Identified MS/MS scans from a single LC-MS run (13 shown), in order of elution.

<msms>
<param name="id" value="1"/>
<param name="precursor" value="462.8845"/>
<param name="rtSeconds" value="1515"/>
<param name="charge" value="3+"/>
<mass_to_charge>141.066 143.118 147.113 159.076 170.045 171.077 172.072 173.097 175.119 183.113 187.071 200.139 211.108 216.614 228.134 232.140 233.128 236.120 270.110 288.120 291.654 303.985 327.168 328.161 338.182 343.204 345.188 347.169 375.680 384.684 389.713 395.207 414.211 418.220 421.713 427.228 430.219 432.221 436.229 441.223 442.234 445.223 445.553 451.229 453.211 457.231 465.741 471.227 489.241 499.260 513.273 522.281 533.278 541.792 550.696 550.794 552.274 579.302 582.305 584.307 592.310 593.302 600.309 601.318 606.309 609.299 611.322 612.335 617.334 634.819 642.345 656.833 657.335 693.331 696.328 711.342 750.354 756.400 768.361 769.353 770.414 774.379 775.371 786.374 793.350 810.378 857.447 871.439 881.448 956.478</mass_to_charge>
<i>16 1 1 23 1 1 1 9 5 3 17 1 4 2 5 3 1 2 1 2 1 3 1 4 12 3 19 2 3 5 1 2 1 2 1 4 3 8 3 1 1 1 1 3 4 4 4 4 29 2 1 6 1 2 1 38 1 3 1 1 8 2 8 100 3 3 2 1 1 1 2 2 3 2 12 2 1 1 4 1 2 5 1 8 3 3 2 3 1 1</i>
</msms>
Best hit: GNENTPYEAVHR
Assignment confidence: highly likely
Modified residues: none
Measured neutral mass: 1385.632 Da
Peak labels:
y1 175.119
y6 774.379
y7-H2O^2 427.228
y7^2 436.229
y7 871.439
y5 611.322
y4-NH3^2 233.128
b2 172.072

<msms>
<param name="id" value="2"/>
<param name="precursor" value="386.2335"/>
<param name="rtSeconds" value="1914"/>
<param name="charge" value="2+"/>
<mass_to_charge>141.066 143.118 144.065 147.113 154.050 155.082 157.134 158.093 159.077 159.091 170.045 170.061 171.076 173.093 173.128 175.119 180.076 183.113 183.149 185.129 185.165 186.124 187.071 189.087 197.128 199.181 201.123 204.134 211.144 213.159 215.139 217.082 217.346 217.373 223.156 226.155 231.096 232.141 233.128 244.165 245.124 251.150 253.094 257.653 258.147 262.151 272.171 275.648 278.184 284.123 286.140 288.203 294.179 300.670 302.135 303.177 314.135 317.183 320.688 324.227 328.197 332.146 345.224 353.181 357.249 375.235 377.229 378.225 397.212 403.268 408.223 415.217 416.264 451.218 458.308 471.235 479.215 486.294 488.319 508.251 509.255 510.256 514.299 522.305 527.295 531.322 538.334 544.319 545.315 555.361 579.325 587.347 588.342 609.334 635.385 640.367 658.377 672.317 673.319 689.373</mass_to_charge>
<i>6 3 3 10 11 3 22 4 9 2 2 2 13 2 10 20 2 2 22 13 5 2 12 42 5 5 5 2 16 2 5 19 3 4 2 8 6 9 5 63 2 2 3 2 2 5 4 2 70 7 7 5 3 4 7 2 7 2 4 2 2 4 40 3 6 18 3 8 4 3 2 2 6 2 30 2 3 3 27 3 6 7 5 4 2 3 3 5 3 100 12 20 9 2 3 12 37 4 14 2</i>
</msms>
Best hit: IATEIPK
Assignment confidence: almost certain
Modified residues: none
Measured neutral mass: 770.452 Da
Peak labels:
y2 244.165
y6 658.377
a2 157.134
b2 185.129
y6-H2O 640.367
y1 147.113
y2-H2O 226.155
internal-ATE 302.135
internal-ATE-H2O 284.123
y3 357.249
b4-H2O 397.212
y6-H2O^2 320.688
precursor-H2O^2 377.229
y4 486.294
b4 415.217

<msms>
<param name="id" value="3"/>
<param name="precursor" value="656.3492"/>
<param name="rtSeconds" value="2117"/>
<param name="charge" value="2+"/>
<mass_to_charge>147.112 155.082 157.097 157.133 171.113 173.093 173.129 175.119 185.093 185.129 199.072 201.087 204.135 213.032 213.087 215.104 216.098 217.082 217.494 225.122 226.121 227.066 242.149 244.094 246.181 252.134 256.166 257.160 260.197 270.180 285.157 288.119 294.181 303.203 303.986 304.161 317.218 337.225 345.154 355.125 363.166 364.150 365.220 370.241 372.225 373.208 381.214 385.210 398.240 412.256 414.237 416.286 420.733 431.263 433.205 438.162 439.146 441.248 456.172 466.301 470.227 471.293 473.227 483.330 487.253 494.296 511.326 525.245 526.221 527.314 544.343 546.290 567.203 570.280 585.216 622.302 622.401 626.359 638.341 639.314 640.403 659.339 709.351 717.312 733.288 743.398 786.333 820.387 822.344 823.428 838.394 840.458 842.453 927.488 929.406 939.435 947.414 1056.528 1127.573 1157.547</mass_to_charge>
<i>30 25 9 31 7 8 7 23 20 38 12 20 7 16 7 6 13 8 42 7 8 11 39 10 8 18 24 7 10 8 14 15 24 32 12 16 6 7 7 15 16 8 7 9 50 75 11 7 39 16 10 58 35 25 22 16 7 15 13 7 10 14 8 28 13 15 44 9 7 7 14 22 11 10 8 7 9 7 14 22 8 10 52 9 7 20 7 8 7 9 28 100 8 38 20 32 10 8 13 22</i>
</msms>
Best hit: ALAESPPSANNIK
Assignment confidence: almost certain
Modified residues: none
Measured neutral mass: 1310.684 Da
Peak labels:
y8 840.458
b2 185.129
y9 927.488
y8^2 420.733
a2 157.133
y1 147.112
b3 256.166
y7 743.398
internal-AES 288.119
y11 1127.573
y2 260.197
y8-NH3 823.428
y10 1056.528
b4 385.210
Probable second peptide in the scan: EDQTEYLEER [z=2] - y1 175.119, y2 304.161, y3 433.205, y4 546.290, y5 709.351, y6 838.394

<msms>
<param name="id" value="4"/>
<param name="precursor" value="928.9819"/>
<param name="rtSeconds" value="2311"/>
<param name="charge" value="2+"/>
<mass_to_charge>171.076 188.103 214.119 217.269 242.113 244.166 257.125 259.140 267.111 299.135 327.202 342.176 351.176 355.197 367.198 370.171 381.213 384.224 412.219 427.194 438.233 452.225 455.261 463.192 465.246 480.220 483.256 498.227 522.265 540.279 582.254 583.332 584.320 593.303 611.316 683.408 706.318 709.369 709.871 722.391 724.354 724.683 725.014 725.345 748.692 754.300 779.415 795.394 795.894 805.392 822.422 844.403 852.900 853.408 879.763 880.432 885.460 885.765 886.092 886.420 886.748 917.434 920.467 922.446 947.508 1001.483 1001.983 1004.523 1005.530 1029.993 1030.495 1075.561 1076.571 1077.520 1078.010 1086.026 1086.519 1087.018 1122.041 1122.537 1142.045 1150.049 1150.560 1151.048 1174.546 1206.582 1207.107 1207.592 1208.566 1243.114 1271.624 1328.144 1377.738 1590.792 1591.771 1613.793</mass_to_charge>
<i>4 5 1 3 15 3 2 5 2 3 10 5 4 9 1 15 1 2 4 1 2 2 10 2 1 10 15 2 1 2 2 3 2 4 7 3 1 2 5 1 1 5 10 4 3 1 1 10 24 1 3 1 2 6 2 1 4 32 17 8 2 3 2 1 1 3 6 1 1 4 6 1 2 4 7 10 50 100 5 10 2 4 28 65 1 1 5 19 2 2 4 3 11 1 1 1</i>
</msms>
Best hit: VNHEPEPAGAATPGATLPK
Assignment confidence: highly likely
Modified residues: none
Measured neutral mass: 1855.949 Da
Peak labels:
y15 1377.738
y10-NH3^2 455.261
b4 480.220
b3 351.176
y2 244.166
y17^2 822.422
y7 683.408
a4 452.225
precursor-NH3^2 920.467
b4-NH3 463.192
b17 1613.793
b6 706.318
b12 1174.546
b2 214.119

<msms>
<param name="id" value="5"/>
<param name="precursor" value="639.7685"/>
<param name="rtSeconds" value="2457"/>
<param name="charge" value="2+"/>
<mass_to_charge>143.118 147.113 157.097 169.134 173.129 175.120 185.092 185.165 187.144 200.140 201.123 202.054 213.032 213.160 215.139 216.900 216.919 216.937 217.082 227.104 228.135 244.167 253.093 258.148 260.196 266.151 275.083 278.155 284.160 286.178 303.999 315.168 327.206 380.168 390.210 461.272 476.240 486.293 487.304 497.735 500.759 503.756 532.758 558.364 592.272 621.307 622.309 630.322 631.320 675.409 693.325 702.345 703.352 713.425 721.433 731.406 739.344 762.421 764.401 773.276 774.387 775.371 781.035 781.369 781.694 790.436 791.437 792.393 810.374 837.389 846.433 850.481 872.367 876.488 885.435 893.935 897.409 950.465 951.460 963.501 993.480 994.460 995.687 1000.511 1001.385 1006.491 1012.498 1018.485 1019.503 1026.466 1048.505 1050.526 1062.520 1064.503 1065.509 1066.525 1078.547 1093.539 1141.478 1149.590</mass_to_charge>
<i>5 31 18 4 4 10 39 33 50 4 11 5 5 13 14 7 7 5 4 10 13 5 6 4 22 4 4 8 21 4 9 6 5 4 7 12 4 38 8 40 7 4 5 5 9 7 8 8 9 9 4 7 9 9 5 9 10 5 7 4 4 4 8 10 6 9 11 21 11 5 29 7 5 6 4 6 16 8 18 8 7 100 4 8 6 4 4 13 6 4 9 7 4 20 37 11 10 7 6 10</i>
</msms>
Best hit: HDEEDFVEMK
Assignment confidence: highly likely
Modified residues: none
Measured neutral mass: 1277.522 Da
Peak labels:
y1 147.113
y7 897.409
y2 278.155
b8 1001.385
y9 1141.478
b2 253.093
b6 773.276

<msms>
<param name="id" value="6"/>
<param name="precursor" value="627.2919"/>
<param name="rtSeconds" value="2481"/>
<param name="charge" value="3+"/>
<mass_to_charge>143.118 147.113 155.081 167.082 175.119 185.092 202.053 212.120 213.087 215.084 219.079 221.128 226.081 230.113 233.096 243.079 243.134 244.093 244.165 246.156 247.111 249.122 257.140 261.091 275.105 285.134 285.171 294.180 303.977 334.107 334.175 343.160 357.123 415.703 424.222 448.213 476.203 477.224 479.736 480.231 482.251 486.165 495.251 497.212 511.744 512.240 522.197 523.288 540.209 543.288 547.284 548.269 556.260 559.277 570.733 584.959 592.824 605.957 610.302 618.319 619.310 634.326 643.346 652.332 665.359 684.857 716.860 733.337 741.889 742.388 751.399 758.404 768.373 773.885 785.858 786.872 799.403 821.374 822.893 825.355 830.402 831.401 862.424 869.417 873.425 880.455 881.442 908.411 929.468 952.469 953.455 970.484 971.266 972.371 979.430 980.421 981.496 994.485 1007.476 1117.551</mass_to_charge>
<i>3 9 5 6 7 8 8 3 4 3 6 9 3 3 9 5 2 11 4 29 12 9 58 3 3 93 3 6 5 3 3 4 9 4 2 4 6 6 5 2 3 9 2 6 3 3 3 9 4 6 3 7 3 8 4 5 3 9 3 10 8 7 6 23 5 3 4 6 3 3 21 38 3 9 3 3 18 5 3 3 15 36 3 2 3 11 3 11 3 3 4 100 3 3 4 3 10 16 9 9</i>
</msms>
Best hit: AM(ox)DNM(ox)TVRVPDAVSDAR
Assignment confidence: almost certain
Modified residues: oxidation on M2 and oxidation on M5
Measured neutral mass: 1878.854 Da
Peak labels:
y15^2 831.401
y2 246.156
y15-CH4SO^2 799.403
y8 830.402
y6 618.319
precursor-CH4SO^3 605.957
y14^2 773.885
y1 175.119
y7 733.337
y12^2 643.346
b2 219.079
y10^2 543.288
b8^2 476.203
b2-CH4SO 155.081
y8^2 415.703
y13^2 716.860
y4 448.213
y14-CH4SO^2+i 742.388
y11^2 592.824
b3 334.107
y15-NH3^2 822.893
y9 929.468
y14-CH4SO^2 741.889
y5 547.284
Probable second peptide in the scan: HFPDPIASNEK [z=2] - y1 147.113, b2 285.134, b4 497.212, y5 548.269, y7 758.404, y8 873.425, y9 970.484, y10 1117.551

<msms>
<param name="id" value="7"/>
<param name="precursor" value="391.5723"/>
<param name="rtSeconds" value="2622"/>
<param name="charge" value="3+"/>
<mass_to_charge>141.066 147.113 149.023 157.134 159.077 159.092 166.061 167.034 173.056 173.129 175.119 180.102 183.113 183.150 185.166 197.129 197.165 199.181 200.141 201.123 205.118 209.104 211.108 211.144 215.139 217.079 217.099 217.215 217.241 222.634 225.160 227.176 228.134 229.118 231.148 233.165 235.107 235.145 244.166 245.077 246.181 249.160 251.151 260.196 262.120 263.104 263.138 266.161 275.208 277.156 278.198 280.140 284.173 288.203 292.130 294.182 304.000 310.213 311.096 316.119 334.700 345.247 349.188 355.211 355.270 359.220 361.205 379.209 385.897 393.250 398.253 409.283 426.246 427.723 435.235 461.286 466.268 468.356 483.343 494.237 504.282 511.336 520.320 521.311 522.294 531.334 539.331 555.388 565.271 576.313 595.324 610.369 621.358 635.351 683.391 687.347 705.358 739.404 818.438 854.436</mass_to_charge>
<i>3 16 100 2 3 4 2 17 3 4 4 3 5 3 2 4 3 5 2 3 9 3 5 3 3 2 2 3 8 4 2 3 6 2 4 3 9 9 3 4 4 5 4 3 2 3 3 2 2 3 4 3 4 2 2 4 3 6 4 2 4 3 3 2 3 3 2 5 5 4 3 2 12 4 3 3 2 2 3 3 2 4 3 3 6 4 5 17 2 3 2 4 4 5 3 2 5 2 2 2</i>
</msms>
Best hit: KILIEDWKK
Assignment confidence: highly likely
Modified residues: none
Measured neutral mass: 1171.695 Da
Peak labels:
y1 147.113
precursor-NH3^3 385.897
y5 705.358
y3-NH3^2 222.634
y3^2 231.148
W immonium 159.092
y3 461.286
y4 576.313
b3 355.270
y6 818.438
b4 468.356
y7^2 466.268
y5-H2O 687.347
b2-NH3 225.160
y2 275.208

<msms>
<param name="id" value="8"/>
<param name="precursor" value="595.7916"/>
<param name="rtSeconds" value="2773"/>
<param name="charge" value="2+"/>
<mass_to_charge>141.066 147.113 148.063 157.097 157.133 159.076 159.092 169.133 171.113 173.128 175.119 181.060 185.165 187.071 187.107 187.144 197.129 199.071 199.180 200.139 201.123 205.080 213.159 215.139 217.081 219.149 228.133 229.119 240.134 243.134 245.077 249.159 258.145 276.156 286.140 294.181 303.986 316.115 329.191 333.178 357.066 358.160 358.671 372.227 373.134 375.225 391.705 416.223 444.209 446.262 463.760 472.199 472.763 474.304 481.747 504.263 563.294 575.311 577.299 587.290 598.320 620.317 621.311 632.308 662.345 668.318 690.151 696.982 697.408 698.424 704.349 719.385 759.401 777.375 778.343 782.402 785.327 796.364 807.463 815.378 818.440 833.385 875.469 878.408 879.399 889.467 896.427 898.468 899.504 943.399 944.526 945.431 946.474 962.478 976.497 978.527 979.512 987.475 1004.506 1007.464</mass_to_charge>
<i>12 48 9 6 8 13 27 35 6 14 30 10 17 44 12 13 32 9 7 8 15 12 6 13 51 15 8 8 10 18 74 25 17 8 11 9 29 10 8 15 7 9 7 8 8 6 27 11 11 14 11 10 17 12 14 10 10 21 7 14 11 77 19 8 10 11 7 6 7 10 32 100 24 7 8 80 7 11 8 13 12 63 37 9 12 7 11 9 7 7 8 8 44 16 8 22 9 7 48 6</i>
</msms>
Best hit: GEEGVVGFSGPR
Assignment confidence: almost certain
Modified residues: none
Measured neutral mass: 1189.569 Da
Peak labels:
y7 719.385
y6 620.317
y10 1004.506
b2 187.071
y9 875.469
y1 175.119
precursor-NH3^2 587.290
a2 159.076
y8 818.440
internal-EGV 286.140
a5 444.209
y4 416.223
b3 316.115
b5 472.199
y5 563.294
b4 373.134
y3 329.191
y10-NH3 987.475
Probable second peptide in the scan: DELEEELGEK [z=2] - y1 147.113, b2 245.077, y2 276.156, y3 333.178, b3 358.160, y4 446.262, y7 833.385, y8 946.474

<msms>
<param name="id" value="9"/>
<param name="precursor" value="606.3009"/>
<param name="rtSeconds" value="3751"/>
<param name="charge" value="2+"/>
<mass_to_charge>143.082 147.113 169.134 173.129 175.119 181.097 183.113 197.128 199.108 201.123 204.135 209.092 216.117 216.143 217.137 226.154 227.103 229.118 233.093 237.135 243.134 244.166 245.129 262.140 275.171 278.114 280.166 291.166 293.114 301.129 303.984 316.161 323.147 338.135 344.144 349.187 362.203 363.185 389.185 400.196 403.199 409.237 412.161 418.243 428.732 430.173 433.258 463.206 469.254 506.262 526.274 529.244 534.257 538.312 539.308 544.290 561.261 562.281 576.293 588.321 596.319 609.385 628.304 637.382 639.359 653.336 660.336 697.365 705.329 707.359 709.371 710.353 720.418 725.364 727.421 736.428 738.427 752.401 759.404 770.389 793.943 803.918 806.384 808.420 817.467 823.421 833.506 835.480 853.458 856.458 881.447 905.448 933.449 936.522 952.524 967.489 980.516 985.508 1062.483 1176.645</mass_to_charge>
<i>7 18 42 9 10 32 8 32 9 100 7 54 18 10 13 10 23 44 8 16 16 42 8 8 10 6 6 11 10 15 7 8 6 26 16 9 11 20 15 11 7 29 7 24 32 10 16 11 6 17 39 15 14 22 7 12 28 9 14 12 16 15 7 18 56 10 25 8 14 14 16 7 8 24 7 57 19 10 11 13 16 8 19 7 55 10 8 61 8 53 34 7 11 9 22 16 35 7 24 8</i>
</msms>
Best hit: EPEPVVHYEI
Assignment confidence: almost certain
Modified residues: none
Measured neutral mass: 1210.587 Da
Peak labels:
b2-H2O 209.092
y7 856.458
y7^2 428.732
b3-H2O 338.135
y5 660.336
b9-H2O 1062.483
b2 227.103
y8-H2O 967.489
y2-H2O 243.134
b5-H2O 534.257
b7-H2O 770.389
b8-H2O 933.449
y6 759.404
a2 199.108
y8 985.508
Probable second peptide in the scan: DLDPARVNVPVIGGHAGK [z=3] - y1 147.113, y2 204.135, b2 229.118, y3 275.171, b3 344.144, y5 469.254, y6 526.274, y7 639.359, y8 738.427, y9 835.480, b8 881.447, b9 980.516, b11 1176.645

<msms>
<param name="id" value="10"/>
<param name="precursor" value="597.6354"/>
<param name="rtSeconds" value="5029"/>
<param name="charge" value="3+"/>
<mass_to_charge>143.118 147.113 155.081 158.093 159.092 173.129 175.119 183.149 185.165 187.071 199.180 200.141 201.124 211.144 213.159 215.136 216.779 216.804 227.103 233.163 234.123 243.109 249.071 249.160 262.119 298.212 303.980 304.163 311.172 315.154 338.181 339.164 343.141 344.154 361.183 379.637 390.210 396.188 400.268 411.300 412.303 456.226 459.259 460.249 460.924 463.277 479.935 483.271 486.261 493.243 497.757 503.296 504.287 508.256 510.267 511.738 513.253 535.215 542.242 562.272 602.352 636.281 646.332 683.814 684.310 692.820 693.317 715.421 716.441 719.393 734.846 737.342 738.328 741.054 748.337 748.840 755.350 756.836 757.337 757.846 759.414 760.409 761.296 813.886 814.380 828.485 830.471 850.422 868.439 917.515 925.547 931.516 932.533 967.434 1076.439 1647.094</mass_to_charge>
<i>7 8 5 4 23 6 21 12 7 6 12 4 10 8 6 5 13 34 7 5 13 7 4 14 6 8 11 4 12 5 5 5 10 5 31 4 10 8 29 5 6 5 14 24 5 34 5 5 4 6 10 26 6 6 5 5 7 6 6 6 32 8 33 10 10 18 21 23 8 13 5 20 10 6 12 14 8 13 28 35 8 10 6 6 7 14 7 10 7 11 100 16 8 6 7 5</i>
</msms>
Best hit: NFGTDPEVTDLVLNTR
Assignment confidence: highly likely
Modified residues: none
Measured neutral mass: 1789.884 Da
Peak labels:
y5 602.352
y4 503.296
y1 175.119
y8 931.516
a2 234.123
y3 390.210
b10 1076.439
y7 830.471
b7 761.296
b5 535.215
b2 262.119
y4-NH3 486.261
y1-NH3 158.093

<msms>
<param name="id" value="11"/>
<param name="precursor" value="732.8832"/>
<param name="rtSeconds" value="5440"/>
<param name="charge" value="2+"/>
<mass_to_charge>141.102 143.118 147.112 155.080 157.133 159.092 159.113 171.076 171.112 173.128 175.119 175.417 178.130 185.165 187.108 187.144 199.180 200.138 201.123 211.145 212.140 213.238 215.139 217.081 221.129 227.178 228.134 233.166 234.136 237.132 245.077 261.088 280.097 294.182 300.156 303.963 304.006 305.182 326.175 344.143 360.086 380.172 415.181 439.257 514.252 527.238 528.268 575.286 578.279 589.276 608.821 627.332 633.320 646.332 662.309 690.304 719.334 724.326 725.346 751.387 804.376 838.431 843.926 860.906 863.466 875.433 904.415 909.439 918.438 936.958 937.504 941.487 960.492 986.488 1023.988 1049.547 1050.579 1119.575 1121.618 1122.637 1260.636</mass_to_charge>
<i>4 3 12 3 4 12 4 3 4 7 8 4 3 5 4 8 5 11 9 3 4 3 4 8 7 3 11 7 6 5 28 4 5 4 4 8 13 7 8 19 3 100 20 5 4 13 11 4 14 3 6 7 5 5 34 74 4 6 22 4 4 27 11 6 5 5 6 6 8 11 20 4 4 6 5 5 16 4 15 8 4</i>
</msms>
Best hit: DEVALVLFGTDGTK
Assignment confidence: almost certain
Modified residues: none
Measured neutral mass: 1463.752 Da
Peak labels:
b2 245.077
y8 838.431
y7 725.346
b4 415.181
y9 937.504
b3 344.143
y10 1050.579
y11 1121.618
y6 578.279
y1 147.112
b5 528.268
a2 217.081
y3 305.182
b6 627.332
internal-EVA 300.156

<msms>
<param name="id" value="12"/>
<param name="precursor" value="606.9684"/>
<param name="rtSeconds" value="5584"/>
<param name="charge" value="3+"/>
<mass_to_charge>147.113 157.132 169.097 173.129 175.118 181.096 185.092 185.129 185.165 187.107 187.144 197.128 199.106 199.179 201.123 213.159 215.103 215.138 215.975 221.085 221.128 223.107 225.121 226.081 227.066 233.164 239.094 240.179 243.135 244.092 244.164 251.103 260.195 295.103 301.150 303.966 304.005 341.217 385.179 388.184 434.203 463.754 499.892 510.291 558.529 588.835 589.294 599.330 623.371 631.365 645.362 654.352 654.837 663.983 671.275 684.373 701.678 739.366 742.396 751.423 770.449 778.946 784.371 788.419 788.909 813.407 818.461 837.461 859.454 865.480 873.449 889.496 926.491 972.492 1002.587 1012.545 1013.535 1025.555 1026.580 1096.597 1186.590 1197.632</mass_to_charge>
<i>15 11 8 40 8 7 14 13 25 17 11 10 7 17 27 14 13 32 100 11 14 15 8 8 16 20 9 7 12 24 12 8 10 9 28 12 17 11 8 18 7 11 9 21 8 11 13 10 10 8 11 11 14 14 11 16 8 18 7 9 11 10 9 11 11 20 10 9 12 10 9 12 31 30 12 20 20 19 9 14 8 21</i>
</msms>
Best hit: DQSYQTAVLEDFFKK
Assignment confidence: almost certain
Modified residues: none
Measured neutral mass: 1817.883 Da
Peak labels:
y7 926.491
b2 244.092
y10 1197.632
y6 813.407
y8 1025.555
y5 684.373
b2-NH3 227.066
y1 147.113
y9 1096.597
y11-NH3^2 654.837
y11-H2O^2 654.352
y13^2 788.419
y7^2 463.754
y10^2 599.330
b2-H2O 226.081

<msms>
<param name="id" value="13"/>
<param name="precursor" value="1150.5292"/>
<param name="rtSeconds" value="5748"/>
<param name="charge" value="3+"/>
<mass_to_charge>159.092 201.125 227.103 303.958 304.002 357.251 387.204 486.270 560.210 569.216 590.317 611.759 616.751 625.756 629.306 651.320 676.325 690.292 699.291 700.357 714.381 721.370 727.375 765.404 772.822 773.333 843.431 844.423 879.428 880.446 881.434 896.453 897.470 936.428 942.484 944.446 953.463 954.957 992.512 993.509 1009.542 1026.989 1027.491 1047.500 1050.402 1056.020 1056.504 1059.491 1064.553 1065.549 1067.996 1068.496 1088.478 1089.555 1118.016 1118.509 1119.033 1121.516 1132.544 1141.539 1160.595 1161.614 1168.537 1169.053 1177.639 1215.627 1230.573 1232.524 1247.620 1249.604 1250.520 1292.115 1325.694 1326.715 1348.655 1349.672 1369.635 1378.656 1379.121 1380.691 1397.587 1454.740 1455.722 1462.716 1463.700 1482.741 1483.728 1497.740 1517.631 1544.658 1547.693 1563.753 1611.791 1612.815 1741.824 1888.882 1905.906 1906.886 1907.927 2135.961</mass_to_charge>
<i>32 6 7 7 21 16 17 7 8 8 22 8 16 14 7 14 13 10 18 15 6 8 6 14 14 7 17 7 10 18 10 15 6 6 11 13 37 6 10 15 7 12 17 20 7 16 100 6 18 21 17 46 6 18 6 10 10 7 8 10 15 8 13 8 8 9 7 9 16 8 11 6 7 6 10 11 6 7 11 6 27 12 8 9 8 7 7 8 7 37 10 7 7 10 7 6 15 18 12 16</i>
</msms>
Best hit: MHHDDGLEDSLFFPSGTTNTSAFVEQNDPLK
Assignment confidence: almost certain
Modified residues: none
Measured neutral mass: 3448.566 Da
Peak labels:
b13 1544.658
y18^2 953.463
b12 1397.587
b12^2 699.291
y9 1089.555
y7 843.431
y19^2+i 1027.491
y3 357.251
b11-H2O^2 616.751
y11 1247.620
y18 1905.906
y10 1160.595
b13^2 772.822
b11^2 625.756
y18-H2O^2 944.446
y19^2 1026.989
y8 942.484
b11 1250.520
y12 1348.655
b12-H2O^2 690.292
y13 1462.716
b11-H2O 1232.524
y23-NH3^2 1249.604
b10^2 569.216
b10-H2O^2 560.210
y14 1563.753
b9 1050.402
y18-NH3 1888.882
y6 714.381

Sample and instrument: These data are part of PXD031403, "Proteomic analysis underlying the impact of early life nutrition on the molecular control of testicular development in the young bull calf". The sample under study is from Bos taurus. Proteins were cut into peptides with trypsin. Instrument and fragmentation method: Q Exactive, HCD.